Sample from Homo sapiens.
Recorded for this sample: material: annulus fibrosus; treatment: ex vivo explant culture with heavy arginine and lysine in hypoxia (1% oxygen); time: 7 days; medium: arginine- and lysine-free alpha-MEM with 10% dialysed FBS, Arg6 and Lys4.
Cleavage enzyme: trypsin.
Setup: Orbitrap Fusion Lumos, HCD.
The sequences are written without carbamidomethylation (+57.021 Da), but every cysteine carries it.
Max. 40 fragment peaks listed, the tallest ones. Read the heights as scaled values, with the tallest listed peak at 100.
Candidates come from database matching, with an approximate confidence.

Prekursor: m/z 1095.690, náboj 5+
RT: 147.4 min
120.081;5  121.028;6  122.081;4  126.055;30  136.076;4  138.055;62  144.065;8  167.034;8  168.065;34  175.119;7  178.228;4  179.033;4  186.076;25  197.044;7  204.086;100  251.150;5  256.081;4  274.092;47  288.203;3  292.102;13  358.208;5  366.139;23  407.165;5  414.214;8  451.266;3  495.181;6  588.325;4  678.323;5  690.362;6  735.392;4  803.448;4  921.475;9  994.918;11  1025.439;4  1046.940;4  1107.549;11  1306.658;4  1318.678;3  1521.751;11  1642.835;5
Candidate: no reliable match
Observed mass: 5473.414 Da